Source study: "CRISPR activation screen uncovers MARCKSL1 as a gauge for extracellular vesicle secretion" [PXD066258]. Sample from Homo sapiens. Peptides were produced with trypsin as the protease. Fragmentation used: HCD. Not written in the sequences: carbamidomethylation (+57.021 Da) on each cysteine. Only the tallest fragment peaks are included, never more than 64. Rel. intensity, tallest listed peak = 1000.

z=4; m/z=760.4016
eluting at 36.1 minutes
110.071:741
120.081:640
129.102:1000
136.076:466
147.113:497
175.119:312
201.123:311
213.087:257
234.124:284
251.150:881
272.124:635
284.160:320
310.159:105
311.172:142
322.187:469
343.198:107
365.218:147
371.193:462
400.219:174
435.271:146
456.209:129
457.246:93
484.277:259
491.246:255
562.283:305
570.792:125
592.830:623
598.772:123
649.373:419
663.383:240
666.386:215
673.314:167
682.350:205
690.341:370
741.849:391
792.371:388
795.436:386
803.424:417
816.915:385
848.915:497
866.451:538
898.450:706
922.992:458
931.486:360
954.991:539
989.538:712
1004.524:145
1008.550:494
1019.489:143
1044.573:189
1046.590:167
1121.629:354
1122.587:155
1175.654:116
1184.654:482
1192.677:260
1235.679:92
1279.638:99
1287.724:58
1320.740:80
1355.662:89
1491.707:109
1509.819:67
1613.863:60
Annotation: 147.11 (y1 +K), 1184.65 (y10), 592.83 (y10++), 649.37 (y11++ +I), 1509.82 (y13 +PD), 251.15 (b2 +LH), 322.19 (b3 +A), 435.27 (b4 +I), 663.38 (b6 +ID), 570.79 (b10++), 129.10 (y1-H2O), 562.28 (b10-NH3++), 110.07 (immonium H), 120.08 (immonium F)
Rank 1: LHAIIDPNHEIEFPDIPEKDLQDVLK, probability 90%
Modifications: none | Formula: C138H216N34O43 | Theoretical neutral mass: 3037.5761 Da | Explained intensity: 32% | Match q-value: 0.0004 | Protein: Dual specificity protein kinase TTK (TTK, P33981) | Species: Homo sapiens | Precursor neutral mass: 3037.577 Da